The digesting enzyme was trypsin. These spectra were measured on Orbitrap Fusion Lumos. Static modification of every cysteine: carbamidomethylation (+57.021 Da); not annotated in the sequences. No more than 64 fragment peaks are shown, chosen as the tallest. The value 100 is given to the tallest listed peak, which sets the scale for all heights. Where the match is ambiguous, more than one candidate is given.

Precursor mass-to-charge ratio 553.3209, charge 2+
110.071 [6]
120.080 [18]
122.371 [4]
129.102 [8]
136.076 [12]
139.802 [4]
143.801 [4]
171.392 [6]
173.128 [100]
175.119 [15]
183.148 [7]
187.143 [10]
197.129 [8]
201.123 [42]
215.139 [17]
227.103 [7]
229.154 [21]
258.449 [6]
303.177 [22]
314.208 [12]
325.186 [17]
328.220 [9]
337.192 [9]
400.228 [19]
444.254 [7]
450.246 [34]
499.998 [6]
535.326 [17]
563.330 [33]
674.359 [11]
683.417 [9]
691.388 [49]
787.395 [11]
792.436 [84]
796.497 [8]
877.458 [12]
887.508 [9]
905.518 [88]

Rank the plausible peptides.
SILTQIFGAR, very strong, 99%

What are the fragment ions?
  175.119 y1
  303.177 y3
  450.246 y4
  563.330 y5
  691.388 y6
  792.436 y7
  905.518 y8
  201.123 b2
  314.208 b3
  674.359 y6-NH3
  887.508 y8-H2O
  444.254 y8-H2O++
  173.128 a2
  187.143 internal LT-CO
  197.129 internal LT-H2O
  215.139 internal LT
  120.080 immonium F

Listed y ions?
y1, y3, y4, y5, y6, y7 and y8.

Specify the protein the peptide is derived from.
Kinase D-interacting substrate of 220 kDa (KIDINS220, Q9ULH0), residues 417 to 426.

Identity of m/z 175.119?
m/z 175.119: y1, the last residue (R), charge 1+.